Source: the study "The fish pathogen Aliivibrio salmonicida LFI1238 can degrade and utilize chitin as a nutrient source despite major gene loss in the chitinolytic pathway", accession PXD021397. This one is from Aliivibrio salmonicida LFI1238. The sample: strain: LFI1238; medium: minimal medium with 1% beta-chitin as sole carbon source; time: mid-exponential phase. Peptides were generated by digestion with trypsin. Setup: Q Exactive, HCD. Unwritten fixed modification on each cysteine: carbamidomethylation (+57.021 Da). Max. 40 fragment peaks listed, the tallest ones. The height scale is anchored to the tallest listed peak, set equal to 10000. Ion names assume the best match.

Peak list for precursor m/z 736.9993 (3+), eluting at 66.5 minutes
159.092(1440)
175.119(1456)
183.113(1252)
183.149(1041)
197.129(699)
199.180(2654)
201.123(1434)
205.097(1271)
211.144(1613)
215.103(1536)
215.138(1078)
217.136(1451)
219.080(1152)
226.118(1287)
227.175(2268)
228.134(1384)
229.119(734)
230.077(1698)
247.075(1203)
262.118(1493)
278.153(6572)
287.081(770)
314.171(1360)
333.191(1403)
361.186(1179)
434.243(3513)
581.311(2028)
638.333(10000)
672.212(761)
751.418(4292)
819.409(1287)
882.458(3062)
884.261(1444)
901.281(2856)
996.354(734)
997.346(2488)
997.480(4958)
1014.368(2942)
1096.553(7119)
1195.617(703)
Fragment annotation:
- y6+, 638.333
- y10+, 1096.553
- y2+, 278.153
- y9+, 997.480
- y7+, 751.418
- y4+, 434.243
- y8+, 882.458
- b9+, 1014.368
- b8+, 901.281
- b9-NH3+, 997.346
- y5+, 581.311
- internal DN, 230.077
- internal VD, 215.103
- internal GFG, 262.118
- b8-NH3+, 884.261
- internal NL, 228.134
- internal VVD, 314.171
- internal GF, 205.097
- internal DM, 247.075
- internal GFGV, 361.186
- internal DM-CO, 219.080
- b3-H2O+, 287.081
- b6+, 672.212
- b9-H2O+, 996.354
- y11+, 1195.617
Peptide matches:
1. GSCM[+15.9949]GYDNLVVDMLGFGVMK, very strong, 99%
Modifications: oxidation on M4 | Precursor mass error: +1.7 ppm | Explained intensity: 76% | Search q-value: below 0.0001 | Protein: 2-dehydro-3-deoxyphosphooctonate aldolase (kdsA, B6EHH9) | Position in protein: 170-189 | Taxon: Aliivibrio salmonicida | Precursor neutral mass: 2207.976 Da